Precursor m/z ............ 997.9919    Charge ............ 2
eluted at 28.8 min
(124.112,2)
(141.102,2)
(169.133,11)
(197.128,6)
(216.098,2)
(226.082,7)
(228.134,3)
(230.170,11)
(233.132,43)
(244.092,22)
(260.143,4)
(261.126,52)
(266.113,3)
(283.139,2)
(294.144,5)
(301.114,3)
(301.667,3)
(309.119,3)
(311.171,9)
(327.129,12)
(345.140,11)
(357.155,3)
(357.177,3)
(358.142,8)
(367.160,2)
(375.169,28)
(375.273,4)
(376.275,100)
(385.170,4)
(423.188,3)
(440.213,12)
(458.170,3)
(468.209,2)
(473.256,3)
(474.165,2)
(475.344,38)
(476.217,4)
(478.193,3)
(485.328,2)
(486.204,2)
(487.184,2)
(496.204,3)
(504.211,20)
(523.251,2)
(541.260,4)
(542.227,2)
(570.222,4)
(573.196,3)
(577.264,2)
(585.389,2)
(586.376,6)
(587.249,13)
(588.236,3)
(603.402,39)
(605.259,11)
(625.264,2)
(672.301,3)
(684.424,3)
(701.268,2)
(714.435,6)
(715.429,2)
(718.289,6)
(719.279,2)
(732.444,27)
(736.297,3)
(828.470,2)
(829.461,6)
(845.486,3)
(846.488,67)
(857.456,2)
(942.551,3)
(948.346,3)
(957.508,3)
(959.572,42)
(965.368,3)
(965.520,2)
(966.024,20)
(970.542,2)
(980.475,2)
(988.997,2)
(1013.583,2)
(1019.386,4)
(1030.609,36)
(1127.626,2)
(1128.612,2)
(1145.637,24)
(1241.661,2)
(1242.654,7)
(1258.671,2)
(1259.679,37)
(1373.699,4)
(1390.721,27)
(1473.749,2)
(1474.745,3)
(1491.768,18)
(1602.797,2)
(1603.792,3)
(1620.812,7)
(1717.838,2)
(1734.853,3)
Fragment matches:
| m/z | ion |
|---|---|
| 376.28 | y1 |
| 475.34 | y2 |
| 603.40 | y3 |
| 732.44 | y4 |
| 846.49 | y5 |
| 959.57 | y6 |
| 1030.61 | y7 |
| 1145.64 | y8 |
| 1259.68 | y9 |
| 1390.72 | y10 |
| 1491.77 | y11 |
| 1620.81 | y12 |
| 1734.85 | y13 |
| 261.13 | b2 |
| 375.17 | b3 |
| 504.21 | b4 |
| 605.26 | b5 |
| 736.30 | b6 |
| 965.37 | b8 |
| 585.39 | y3-H2O |
| 586.38 | y3-NH3 |
| 714.44 | y4-H2O |
| 828.47 | y5-H2O |
| 829.46 | y5-NH3 |
| 942.55 | y6-NH3 |
| 1013.58 | y7-NH3 |
| 1127.63 | y8-H2O |
| 1128.61 | y8-NH3 |
| 1241.66 | y9-H2O |
| 1242.65 | y9-NH3 |
| 1373.70 | y10-NH3 |
| 1473.75 | y11-H2O |
| 1474.75 | y11-NH3 |
| 1602.80 | y12-H2O |
| 1603.79 | y12-NH3 |
| 1717.84 | y13-NH3 |
| 197.13 | b2-CH4SO |
| 311.17 | b3-CH4SO |
| 357.16 | b3-H2O |
| 358.14 | b3-NH3 |
| 440.21 | b4-CH4SO |
| 486.20 | b4-H2O |
| 487.18 | b4-NH3 |
| 541.26 | b5-CH4SO |
| 587.25 | b5-H2O |
| 588.24 | b5-NH3 |
| 672.30 | b6-CH4SO |
| 718.29 | b6-H2O |
| 719.28 | b6-NH3 |
| 948.35 | b8-NH3 |
| 1019.39 | b9-NH3 |
| 233.13 | a2 |
| 476.22 | a4 |
| 577.26 | a5 |
| 216.10 | internal-NE-CO |
| 226.08 | internal-NE-H2O |
| 228.13 | internal-LN |
| 244.09 | internal-NE |
| 301.11 | internal-NDA |
| 327.13 | internal-NET-H2O |
| 345.14 | internal-NET |
| 357.18 | internal-LNE |
| 230.17 | tag ion |
Call: M[+15.9949]LNETMNDALNEQVK[+229.1629]
Chance of being right: 99%
Close rivals: n/a
Modifications: oxidation on M1 and a TMT 6/10/11-plex tag on K15
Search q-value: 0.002

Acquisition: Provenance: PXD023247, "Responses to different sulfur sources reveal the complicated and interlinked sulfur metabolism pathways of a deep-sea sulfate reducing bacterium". Species sampled: Oceanidesulfovibrio marinus. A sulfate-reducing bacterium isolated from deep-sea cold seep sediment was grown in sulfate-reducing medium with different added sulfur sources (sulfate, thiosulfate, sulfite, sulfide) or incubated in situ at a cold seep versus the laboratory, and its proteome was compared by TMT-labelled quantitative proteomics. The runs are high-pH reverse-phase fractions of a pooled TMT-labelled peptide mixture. Conditions of this sample: run type: fraction series; strain: CS1; material: cells. The enzyme used for digestion was trypsin. Instrument: Q Exactive Plus (fragmentation by HCD).